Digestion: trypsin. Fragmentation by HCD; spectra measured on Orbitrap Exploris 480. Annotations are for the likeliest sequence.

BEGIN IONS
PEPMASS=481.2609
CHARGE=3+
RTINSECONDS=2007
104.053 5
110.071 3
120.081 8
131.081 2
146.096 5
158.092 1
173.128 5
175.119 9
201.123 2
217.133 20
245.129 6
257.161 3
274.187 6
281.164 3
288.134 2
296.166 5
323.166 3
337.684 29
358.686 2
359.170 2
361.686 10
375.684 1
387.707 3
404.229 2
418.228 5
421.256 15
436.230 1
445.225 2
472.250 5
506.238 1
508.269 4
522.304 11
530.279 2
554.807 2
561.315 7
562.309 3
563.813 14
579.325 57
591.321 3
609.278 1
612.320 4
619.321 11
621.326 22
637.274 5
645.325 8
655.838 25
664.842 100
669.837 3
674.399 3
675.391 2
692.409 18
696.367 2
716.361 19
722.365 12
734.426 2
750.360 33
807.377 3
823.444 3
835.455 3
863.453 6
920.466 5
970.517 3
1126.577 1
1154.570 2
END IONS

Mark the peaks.
175.119 y1 +R
274.187 y2 +V
421.256 y3 +F
522.304 y4 +T
579.325 y5 +G
692.409 y6 +L
823.444 y7 +M
970.517 y8 +F
563.813 y9++ +R
621.326 y10++ +D
664.842 y11++ +S
201.123 b2 +LS
472.250 b4 +DR
619.321 b5 +F
750.360 b6 +M
375.684 b6++
920.466 b8 +LG
158.092 y1-NH3
257.161 y2-NH3
404.229 y3-NH3
561.315 y5-H2O
281.164 y5-H2O++
674.399 y6-H2O
554.807 y9-H2O++
612.320 y10-H2O++
655.838 y11-H2O++
173.128 a2
591.321 a5
722.365 a6
359.170 int(SDR)
506.238 int(SDRF)
104.053 imm(M)
120.081 imm(F)

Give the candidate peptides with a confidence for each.
LSDRFMLGTFVR
Chance of being right: 0.99
Not ruled out: n/a

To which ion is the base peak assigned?
m/z 664.842 represents y11++, namely the last 11 residues (SDRFMLGTFVR), charge 2+.

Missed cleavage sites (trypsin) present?
1, namely after R4.